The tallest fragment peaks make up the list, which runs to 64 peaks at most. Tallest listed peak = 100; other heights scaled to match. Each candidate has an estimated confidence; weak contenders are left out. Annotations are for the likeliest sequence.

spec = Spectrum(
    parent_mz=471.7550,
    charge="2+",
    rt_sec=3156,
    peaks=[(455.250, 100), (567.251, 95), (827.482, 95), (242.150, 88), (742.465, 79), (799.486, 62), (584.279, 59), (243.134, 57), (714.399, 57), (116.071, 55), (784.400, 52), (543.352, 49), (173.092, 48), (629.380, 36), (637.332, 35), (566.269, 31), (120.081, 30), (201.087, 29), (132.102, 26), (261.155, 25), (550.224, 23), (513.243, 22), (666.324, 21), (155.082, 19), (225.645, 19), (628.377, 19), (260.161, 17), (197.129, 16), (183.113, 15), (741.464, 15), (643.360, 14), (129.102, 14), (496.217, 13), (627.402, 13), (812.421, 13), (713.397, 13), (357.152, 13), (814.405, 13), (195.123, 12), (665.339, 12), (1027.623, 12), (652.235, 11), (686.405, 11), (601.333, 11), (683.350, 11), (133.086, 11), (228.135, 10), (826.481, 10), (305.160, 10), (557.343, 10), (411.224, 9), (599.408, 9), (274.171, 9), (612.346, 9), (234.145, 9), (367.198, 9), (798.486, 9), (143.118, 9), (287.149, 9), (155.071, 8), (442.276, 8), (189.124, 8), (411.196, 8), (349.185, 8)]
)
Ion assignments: [(567.25, "b6-NH3"), (242.15, "y2-H2O"), (584.28, "b6"), (243.13, "y2-NH3"), (566.27, "b6-H2O"), (132.10, "y1"), (513.24, "b5"), (666.32, "b7-NH3"), (260.16, "y2"), (496.22, "b5-NH3"), (357.15, "internal NGNA"), (665.34, "b7-H2O"), (601.33, "y6"), (683.35, "b7"), (228.14, "b2")]
Putative peptide: QVNGNAVQL (0.99)
Theoretical neutral mass: 941.4930 Da
Error: +2.5 ppm
Bonds covered: 6 of 8
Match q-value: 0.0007
Source protein: Heterogeneous nuclear ribonucleoprotein R (HNRNPR, O43390)
Organism: Homo sapiens
Measured neutral mass: 941.495 Da

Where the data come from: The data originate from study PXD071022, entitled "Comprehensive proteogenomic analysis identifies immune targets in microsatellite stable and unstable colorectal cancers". The sample originates from Homo sapiens. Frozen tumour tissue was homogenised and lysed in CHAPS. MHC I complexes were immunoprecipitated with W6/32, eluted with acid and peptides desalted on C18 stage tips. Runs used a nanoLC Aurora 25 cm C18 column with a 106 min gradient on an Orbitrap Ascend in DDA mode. Conditions of this sample: material: primary tumor tissue (colon); clinical group: colorectal adenocarcinoma; extract: HLA class I peptides (W6/32 immunoprecipitation). No digest: the peptides were measured without adding a protease. Instrument = Orbitrap Ascend.